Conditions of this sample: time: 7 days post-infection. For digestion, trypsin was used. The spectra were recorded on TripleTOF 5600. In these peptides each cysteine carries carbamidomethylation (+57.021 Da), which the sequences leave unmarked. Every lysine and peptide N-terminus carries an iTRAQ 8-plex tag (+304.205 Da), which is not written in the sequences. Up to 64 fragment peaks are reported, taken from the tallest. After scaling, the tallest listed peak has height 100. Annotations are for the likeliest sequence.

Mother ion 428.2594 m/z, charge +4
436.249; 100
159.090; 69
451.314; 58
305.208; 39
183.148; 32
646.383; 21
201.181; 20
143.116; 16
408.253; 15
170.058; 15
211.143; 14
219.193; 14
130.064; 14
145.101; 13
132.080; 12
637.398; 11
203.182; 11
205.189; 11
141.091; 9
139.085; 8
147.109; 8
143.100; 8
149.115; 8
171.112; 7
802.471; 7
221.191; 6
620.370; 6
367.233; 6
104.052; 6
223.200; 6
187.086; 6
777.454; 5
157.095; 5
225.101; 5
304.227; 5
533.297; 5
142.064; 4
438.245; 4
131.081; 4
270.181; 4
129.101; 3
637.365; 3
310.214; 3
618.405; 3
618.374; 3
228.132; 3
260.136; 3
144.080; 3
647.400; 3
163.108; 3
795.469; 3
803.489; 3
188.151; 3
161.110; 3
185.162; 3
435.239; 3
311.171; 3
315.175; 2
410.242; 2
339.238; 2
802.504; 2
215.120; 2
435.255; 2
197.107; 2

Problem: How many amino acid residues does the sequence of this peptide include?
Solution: Residue count: 10.

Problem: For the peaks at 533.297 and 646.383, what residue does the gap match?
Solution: gap=113.086; residue=leucine or isoleucine (L/I); residue mass=113.084

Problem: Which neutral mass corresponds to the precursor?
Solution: Subtract 1.00728 from the m/z and multiply the result by 4: 1709.008 Da.

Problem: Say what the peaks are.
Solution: [(104.052, "Imm-M"), (129.101, "internal VG-CO"), (143.116, "internal GL-CO"), (157.095, "internal VG"), (159.090, "Imm-W"), (171.112, "internal GL"), (183.148, "internal PI-CO"), (211.143, "internal PI"), (228.132, "internal GLG"), (270.181, "internal IVG"), (305.208, "intact tag"), (367.233, "internal PIVG"), (408.253, "a1"), (436.249, "b1"), (451.314, "y1"), (533.297, "b2"), (620.370, "y2-NH3"), (646.383, "b3"), (777.454, "y4-H2O"), (802.471, "b5")]

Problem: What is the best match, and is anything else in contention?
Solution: MPIVGLGTWK
Probability: 0.99

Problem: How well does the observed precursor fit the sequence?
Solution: The m/z should be 428.2613 in theory, so the error is -4.4 ppm.

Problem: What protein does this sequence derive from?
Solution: NADP-dependent oxidoreductase domain-containing protein (AKR1B1, A0ABI7WVV1), residues 13 to 22.

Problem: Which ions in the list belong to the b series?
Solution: b1, b2, b3 and b5.

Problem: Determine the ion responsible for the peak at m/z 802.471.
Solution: For m/z 802.471, the assignment is b5: the first 5 residues (MPIVG), charge 1+.